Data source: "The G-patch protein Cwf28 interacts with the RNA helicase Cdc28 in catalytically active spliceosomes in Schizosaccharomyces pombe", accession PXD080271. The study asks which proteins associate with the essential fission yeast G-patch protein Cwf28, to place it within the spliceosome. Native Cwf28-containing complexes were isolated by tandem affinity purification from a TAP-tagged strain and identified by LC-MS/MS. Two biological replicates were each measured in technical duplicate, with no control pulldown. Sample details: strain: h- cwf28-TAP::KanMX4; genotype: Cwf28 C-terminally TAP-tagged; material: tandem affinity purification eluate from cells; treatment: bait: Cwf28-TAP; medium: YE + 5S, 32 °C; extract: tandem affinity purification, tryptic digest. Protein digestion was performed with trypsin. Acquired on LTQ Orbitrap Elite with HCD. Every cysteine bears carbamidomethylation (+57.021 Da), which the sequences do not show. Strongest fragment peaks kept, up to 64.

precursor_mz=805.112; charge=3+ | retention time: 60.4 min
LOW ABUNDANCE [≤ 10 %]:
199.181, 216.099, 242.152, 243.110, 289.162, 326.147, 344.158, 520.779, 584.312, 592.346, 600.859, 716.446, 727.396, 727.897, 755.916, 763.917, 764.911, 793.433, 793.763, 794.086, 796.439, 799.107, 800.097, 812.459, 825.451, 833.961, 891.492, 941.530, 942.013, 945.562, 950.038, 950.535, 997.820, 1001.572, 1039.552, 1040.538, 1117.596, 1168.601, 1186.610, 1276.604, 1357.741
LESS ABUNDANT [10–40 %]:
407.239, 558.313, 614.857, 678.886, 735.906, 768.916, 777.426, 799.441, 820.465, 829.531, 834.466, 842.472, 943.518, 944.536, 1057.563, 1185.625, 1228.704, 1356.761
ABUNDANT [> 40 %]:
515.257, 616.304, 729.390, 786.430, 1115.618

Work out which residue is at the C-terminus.
Arginine, R.

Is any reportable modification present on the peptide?
None.

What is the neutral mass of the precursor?
Taking the proton mass 1.00728 off the m/z and then multiplying by 3 gives 2412.314 Da.

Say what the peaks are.
216.099 → NT internal
243.110 → QN internal
289.162 → y2
326.147 → QNT-18 internal
344.158 → QNT internal
407.239 → b4
515.257 → y4
558.313 → b11^2
584.312 → y10-18^2
614.857 → b12^2
616.304 → y5
678.886 → b13^2
716.446 → b7
727.396 → b14-17^2
727.897 → b14-17^2 M+1
729.390 → y6
735.906 → b14^2
777.426 → b15-18^2
786.430 → b15^2
799.107 → p-18^3
799.441 → p-17^3
825.451 → y7-17
829.531 → b8
833.961 → b16-18^2
834.466 → b16-17^2
842.472 → y7
941.530 → b18-17^2
943.518 → y8
950.038 → b18^2
950.535 → b18^2 M+1
1001.572 → b10
1039.552 → y9-18
1040.538 → y9-17
1057.563 → y9
1115.618 → b11
1168.601 → y10-17
1185.625 → y10
1228.704 → b12
1356.761 → b13

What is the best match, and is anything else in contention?
* VGIHPVLLDGNIQNTILTPENR | secure

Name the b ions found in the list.
b4, b7, b8, b10, b11, b12, b13, b14, b15 and b18.